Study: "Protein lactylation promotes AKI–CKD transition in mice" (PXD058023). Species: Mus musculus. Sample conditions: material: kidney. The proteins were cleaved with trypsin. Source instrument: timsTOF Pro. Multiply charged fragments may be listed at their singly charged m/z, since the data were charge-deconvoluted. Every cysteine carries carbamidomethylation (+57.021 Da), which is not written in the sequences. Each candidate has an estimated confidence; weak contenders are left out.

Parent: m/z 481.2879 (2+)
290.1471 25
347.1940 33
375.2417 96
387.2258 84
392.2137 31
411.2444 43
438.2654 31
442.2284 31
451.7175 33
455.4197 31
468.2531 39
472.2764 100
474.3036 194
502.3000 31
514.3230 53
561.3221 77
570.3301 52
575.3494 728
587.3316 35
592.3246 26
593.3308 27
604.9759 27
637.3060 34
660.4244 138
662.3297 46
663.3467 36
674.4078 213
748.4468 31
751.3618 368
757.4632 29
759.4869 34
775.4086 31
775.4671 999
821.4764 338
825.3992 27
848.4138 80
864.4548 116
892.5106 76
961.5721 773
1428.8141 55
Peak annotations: y3 (375.2417), y4 (474.3036), y5 (575.3494), y6 (775.4671), b3 (387.2258), b5 (587.3316), y6-H2O (757.4632), precursor-H2O++ (472.2764), precursor (961.5721), internal K[+72.0211]TVL (514.3230)
Proposed peptide: SVK[+72.0211]TVLSR (confidence 0.90)
Elemental formula: C41H76N12O14 | Intensity explained: 59% | Backbone bonds with an ion: 4 of 7 | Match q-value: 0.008 | Protein match: Glycerate kinase (Glyctk, Q8QZY2) | Observed mass: 960.561 Da | Residues the ladder does not order: S1-V2, L6-R8